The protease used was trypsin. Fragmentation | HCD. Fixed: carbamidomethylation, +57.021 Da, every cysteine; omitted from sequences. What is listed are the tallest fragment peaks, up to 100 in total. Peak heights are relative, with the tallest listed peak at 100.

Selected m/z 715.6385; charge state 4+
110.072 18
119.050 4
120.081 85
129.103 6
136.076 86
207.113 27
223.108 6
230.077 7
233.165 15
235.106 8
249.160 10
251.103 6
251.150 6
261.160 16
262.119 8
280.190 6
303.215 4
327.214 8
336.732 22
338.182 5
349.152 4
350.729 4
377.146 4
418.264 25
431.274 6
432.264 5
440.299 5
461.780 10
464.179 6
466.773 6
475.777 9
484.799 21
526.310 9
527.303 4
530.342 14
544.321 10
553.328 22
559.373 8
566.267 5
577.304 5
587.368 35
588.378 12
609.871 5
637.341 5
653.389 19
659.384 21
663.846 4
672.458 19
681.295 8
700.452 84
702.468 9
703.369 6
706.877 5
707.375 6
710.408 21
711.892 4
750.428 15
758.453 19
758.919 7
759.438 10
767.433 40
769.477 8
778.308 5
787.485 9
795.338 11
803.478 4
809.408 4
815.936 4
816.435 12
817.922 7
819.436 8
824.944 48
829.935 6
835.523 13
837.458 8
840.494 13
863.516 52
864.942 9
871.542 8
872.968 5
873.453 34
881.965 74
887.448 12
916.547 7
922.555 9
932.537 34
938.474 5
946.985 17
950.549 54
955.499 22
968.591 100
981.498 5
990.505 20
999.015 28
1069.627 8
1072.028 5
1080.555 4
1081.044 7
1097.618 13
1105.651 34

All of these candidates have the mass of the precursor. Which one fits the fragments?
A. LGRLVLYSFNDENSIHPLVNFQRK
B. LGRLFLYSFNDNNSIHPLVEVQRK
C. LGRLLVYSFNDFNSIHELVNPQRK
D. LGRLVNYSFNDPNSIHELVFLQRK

Best fit: B
The counts of b and y ions that match are 4 for A, 31 for B, 4 for C and 4 for D.

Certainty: 99%
Interpreted peaks: 303.215 y2 | 431.274 y3 | 530.342 y4 | 659.384 y5 | 758.453 y6 | 871.542 y7 | 968.591 y8 | 484.799 y8^2 | 1105.651 y9 | 553.328 y9^2 | 609.871 y10^2 | 653.389 y11^2 | 710.408 y12^2 | 767.433 y13^2 | 824.944 y14^2 | 881.965 y15^2 | 955.499 y16^2 | 637.341 y16^3 | 999.015 y17^2 | 1080.555 y18^2 | 327.214 b3 | 440.299 b4 | 587.368 b5 | 700.452 b6 | 350.729 b6^2 | 863.516 b7 | 432.264 b7^2 | 950.549 b8 | 475.777 b8^2 | 1097.618 b9 | 663.846 b11^2 | 129.103 y1-H2O | 544.321 y9-H2O^2 | 758.919 y13-NH3^2 | 815.936 y14-H2O^2 | 816.435 y14-NH3^2 | 872.968 y15-H2O^2 | 873.453 y15-NH3^2 | 946.985 y16-NH3^2 | 990.505 y17-NH3^2 | 1072.028 y18-NH3^2 | 932.537 b8-H2O | 466.773 b8-H2O^2 | 559.373 a5 | 672.458 a6 | 835.523 a7 | 922.555 a8 | 1069.627 a9 | 223.108 YS-CO internal | 230.077 ND internal | 233.165 LF-CO internal | 251.103 YS internal | 251.150 IH internal | 261.160 LF internal | 262.119 FN internal | 338.182 SIH internal | 349.152 SFN internal | 377.146 FND internal | 464.179 SFND internal | 110.072 H immonium | 120.081 F immonium | 136.076 Y immonium